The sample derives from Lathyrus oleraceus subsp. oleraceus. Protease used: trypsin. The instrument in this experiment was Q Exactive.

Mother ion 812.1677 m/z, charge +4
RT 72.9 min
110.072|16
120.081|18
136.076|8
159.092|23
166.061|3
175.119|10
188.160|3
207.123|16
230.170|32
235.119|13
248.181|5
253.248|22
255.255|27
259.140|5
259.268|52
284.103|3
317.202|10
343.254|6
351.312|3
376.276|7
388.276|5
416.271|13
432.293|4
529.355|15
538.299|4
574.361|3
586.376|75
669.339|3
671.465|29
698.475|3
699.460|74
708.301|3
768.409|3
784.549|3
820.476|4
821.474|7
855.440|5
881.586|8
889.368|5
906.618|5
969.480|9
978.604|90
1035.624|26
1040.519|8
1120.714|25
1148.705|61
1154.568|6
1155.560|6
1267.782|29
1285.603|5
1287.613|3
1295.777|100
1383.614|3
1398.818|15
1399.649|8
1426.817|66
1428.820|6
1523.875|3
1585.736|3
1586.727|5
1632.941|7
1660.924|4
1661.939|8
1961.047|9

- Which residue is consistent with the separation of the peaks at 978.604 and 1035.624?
  It works out to 57.020, which fits glycine (G) (residue mass 57.021).

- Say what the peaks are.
  imm. H (110.07) | imm. F (120.08) | imm. Y (136.08) | imm. W (159.09) | y1 (175.12) | int PH-CO (207.12) | whole tag (230.17) | int PH (235.12) | y2-NH3 (259.14) | b1 (343.25) | b3(2+) (432.29) | y4 (538.30) | y5 (669.34) | y6 (768.41) | y7 (855.44) | y8 (969.48) | b4 (978.60) | b5 (1035.62) | y9 (1040.52) | a6 (1120.71) | b6 (1148.71) | y10 (1154.57) | a7 (1267.78) | y11 (1285.60) | b7 (1295.78) | a8 (1398.82) | y12 (1399.65) | b8 (1426.82) | b9 (1523.88) | y13 (1585.74) | y13 13C (1586.73) | a10 (1632.94) | b10 (1660.92) | b10 13C (1661.94) | b12 (1961.05)

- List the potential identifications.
  [+229.1629]-LYK[+229.1629]DGIFMPHWNMNANSVMYVTR [very high]

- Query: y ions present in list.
  y1, y4, y5, y6, y7, y8, y9, y10, y11, y12 and y13.

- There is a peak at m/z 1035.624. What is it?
  The m/z 1035.624 peak is b5, meaning the first 5 residues (LYKDG), charge 1+.